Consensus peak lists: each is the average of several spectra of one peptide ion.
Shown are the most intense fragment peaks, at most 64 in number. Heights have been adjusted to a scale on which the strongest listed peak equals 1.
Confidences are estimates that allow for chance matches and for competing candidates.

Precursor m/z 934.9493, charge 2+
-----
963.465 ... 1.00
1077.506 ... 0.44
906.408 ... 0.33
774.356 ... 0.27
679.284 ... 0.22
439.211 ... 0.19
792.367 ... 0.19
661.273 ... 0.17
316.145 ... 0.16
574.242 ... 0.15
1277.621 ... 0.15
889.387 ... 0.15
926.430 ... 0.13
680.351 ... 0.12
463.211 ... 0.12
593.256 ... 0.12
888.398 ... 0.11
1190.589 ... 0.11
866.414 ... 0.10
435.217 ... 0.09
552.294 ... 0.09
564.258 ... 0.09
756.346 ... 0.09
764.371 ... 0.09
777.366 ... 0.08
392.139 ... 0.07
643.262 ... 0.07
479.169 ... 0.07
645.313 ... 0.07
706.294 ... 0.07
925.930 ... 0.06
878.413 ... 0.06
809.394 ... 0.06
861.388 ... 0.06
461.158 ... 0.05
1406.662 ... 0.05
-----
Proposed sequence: SLDFESLNPGEQIYEK (0.99)
Modifications: none
Monoisotopic mass: 1867.8840 Da
Matched intensity: 89%
Backbone bonds with an ion: 11 of 15
Residues the ladder does not order: S1-D3, Y14-K16
Labelled peaks: 316.15 (b3) | 392.14 (internal DFE) | 435.22 (a4) | 439.21 (y3) | 463.21 (b4) | 479.17 (internal DFES) | 552.29 (y4) | 574.24 (b5-H2O) | 661.27 (b6-H2O) | 679.28 (b6) | 680.35 (y5) | 764.37 (a7) | 774.36 (b7-H2O) | 777.37 (y13++) | 792.37 (b7) | 809.39 (y6) | 866.41 (y7) | 878.41 (a8) | 888.40 (b8-H2O) | 889.39 (b8-NH3) | 906.41 (b8) | 925.93 (parent-H2O++) | 926.43 (parent-NH3++) | 963.47 (y8) | 1077.51 (y9) | 1190.59 (y10) | 1277.62 (y11) | 1406.66 (y12)

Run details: The biological source of the sample is Zea mays. Fragmentation type: CID.